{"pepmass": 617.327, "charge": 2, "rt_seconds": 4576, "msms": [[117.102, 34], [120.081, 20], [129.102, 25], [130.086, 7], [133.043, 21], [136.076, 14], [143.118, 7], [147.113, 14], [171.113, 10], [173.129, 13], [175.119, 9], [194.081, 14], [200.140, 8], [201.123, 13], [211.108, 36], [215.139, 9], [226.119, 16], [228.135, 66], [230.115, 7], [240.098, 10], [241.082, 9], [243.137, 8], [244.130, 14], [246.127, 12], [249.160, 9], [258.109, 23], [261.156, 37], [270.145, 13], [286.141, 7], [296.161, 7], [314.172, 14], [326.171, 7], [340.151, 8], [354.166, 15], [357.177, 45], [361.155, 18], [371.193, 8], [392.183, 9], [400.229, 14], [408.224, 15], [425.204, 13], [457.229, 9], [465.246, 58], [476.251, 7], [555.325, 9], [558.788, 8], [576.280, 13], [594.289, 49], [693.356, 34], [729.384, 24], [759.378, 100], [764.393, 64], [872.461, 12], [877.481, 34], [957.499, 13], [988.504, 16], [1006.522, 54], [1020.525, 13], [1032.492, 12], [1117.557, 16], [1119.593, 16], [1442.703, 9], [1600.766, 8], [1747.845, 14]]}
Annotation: y1 +K (147.113); y2 +N (261.156); y3 +F (408.224); y4 +G (465.246); y5 +E (594.289); y6 +V (693.356); y7 +A (764.393); y8 +I (877.481); y9 +E (1006.522); b2 +VQ (228.135); b3 +E (357.177); y1-18 (129.102); y1-17 (130.086); y2-17 (244.130); y5-18 (576.280); y9-18 (988.504); y10-17 (1117.557); y10-18^2+ (558.788); b2-17 (211.108); b3-17 (340.151); a2 (200.140); internal-AV-28 (143.118); internal-AV (171.113); internal-QE-28 (230.115); internal-QE-18 (240.098); internal-QE (258.109); internal-VEG (286.141); internal-EIA-18 (296.161); internal-EIA (314.172); internal-QEI (371.193); imm. F (120.081)
Top candidate: VQEIAVEGFNK
Confidence in the match: 99%
Modifications: none
Elemental formula: C55H88N14O18
Calculated monoisotopic mass: 1232.6401 Da
Explained intensity: 59%
Bond coverage: 9 of 10
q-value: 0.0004
Protein match: Cytosol aminopeptidase (g.23098, A0A1B6G7K8)
Location: 132-142
Precursor neutral mass: 1232.639 Da
Peptide ends: one end was not made by the enzyme

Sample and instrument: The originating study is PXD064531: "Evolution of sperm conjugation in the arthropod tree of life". Conditions of this sample: organism: Cuerna striata; material: spermatostyles (pooled from several males); extract: SDS-PAGE gel slice, in-gel tryptic digest; fraction: gel slice 2. For digestion, trypsin was used. Measurements were performed with Orbitrap Fusion Lumos as the instrument.